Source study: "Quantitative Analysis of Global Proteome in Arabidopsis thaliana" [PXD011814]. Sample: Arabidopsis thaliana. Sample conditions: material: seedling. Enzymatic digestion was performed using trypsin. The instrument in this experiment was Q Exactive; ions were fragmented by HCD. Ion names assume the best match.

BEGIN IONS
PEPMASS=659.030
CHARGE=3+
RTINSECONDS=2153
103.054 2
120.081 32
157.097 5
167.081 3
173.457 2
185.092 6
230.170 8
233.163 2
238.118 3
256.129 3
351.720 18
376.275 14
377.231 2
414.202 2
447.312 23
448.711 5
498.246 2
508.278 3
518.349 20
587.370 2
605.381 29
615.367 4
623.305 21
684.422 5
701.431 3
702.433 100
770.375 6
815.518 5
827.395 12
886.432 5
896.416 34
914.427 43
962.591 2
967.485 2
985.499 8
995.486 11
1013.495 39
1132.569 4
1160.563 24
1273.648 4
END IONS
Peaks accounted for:
mz,ion
376.275,y1 +K[TMT6plex]
447.312,y2 +A
518.349,y3 +A
605.381,y4 +S
702.433,y5 +P
351.720,y5²⁺
815.518,y6 +L
962.591,y7 +F
508.278,b2 +[TMT6plex]-FM
623.305,b3 +D
770.375,b4 +F
827.395,b5 +G
914.427,b6 +S
1013.495,b7 +V
1160.563,b8 +F
1273.648,b9 +L
587.370,y4-H2O
684.422,y5-H2O
896.416,b6-H2O
995.486,b7-H2O
886.432,a6
985.499,a7
1132.569,a8
157.097,int PS-CO
167.081,int PS-H2O
185.092,int PS
238.118,int PSA-H2O
256.129,int PSA
120.081,Imm-F
230.170,intact tag
Putative IDs: {"[TMT6plex]-FMDFGSVFLPSAAK[TMT6plex]": "very high"}
PTMs: a TMT 6/10/11-plex tag on the N-terminus and a TMT 6/10/11-plex tag on K14 | Molecular formula: C88[13C]8H145N17[15N]2O23S | Backbone bonds with an ion: 12 of 13 | Measured neutral mass: 1974.068 Da